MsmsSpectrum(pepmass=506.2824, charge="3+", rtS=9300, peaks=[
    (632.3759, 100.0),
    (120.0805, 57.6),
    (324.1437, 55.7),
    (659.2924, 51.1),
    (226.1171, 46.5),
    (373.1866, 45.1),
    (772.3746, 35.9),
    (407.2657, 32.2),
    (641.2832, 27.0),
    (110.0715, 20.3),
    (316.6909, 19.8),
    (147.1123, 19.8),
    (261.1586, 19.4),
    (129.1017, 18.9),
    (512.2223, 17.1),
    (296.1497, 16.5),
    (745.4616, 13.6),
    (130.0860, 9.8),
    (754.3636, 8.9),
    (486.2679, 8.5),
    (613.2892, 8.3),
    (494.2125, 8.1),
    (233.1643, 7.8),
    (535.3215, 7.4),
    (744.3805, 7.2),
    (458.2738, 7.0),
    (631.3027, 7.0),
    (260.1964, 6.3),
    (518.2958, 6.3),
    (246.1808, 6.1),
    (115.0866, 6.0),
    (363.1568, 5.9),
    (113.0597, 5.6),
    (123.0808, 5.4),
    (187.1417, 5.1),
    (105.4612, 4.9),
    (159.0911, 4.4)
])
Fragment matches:
110.0715	imm(H)
120.0805	imm(F)
129.1017	y1-H2O
130.0860	y1-NH3
147.1123	y1
159.0911	imm(W)
226.1171	internal PQ
233.1643	internal FI-CO
260.1964	y2
261.1586	internal FI
296.1497	a2
316.6909	y5 2+
324.1437	b2
373.1866	internal PQF
407.2657	y3
486.2679	internal LPQF
494.2125	b4-H2O
512.2223	b4
518.2958	y4-NH3
535.3215	y4
632.3759	y5
641.2832	b5-H2O
659.2924	b5
744.3805	a6
745.4616	y6
754.3636	b6-H2O
772.3746	b6
Best match: HWTSFILPQFLK
Match confidence: 0.99
Next best: none in contention
Modified residues: none | Chemical formula: C76H109N17O16 | Monoisotopic mass: 1515.8238 Da | Cleavages seen: 9 of 11 | Protein: Importin beta-like protein KAP122 (KAP122, P32767) | Protein's organism: Saccharomyces cerevisiae

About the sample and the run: The origin of the sample is Saccharomyces cerevisiae. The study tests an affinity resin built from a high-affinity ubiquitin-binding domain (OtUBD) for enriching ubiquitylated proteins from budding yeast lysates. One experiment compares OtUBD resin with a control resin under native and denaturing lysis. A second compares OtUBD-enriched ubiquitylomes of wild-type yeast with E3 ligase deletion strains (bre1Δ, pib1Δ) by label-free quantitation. Sample details: material: whole cell lysate, affinity pulldown eluate; medium: YPD; time: mid-exponential phase. Proteins were cut into peptides with trypsin. Instrument: Q Exactive.